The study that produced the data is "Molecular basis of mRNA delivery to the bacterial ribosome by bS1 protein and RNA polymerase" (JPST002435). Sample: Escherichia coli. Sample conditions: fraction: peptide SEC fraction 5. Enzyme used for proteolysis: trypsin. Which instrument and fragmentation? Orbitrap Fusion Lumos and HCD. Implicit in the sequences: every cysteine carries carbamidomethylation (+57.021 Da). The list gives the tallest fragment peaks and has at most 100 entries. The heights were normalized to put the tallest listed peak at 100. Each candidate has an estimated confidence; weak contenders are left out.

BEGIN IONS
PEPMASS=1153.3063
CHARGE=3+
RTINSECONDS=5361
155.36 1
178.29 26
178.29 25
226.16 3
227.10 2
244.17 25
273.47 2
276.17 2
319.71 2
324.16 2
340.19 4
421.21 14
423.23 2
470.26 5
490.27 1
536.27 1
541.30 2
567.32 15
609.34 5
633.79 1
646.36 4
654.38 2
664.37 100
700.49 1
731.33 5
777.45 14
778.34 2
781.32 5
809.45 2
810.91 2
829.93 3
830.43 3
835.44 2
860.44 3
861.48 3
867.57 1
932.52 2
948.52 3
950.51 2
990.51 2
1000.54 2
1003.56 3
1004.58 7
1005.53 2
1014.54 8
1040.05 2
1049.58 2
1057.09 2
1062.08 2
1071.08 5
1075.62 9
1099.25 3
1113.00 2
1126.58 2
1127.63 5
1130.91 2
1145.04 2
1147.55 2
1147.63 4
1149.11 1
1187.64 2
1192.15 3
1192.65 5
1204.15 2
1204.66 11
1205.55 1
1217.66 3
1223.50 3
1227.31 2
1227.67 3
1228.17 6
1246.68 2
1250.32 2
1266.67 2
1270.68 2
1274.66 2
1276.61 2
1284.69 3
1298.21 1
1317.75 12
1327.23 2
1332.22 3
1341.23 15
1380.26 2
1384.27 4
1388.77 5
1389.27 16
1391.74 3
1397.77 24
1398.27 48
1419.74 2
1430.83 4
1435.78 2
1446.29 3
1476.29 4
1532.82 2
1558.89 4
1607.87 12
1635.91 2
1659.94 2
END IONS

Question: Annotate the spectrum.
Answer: y2 (244.17) | y4 (470.26) | y5 (567.32) | y6 (664.37) | y7 (777.45) | y9 (1004.58) | y10 (1075.62) | y11 (1204.66) | y12 (1317.75) | y13 (1430.83) | y15 (1558.89) | y16 (1659.94) | b2 (276.17) | b5 (609.34) | b7 (835.44) | b8 (948.52) | b9 (1049.58) | b13 (1435.78) | b15 (1635.91) | b17++ (950.51) | b19++ (1014.54) | b20++ (1071.08) | b21++ (1127.63) | b22++ (1192.15) | b23++ (1227.67) | b24++ (1284.69) | b25++ (1341.23) | b26++ (1397.77) | b27++ (1446.29) | b30++ (1607.87) | y2-H2O (226.16) | y6-H2O (646.36) | y11-NH3 (1187.64) | y19-NH3++ (1003.56) | b11-H2O (1217.66) | b15-H2O++ (809.45) | b19-H2O++ (1005.53) | b20-H2O++ (1062.08) | b25-H2O++ (1332.22) | b26-H2O++ (1388.77) | b26-NH3++ (1389.27) | parent-NH3+++ (1147.63) | internal PE (227.10) | internal PPE (324.16) | internal LPE (340.19) | internal PPPE (421.21) | b22++ 13C (1192.65) | b23++ 13C (1228.17) | b26++ 13C (1398.27)

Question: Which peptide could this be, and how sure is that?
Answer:
1) FKYGLPEITVSSLSLYTGAILEANLLPPPEPK | 99%

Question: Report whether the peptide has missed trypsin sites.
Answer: No cut occurred after K2, so the count is 1.

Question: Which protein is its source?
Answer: Phosphoenolpyruvate carboxylase (ppc, Q8X743), residues 619 to 650.

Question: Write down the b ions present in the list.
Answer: b2, b5, b7, b8, b9, b13, b15, b17, b19, b20, b21, b22, b23, b24, b25, b26, b27 and b30.

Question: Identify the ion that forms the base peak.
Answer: The signal at m/z 664.37 is annotated y6: the last 6 residues (PPPEPK), charge 1+.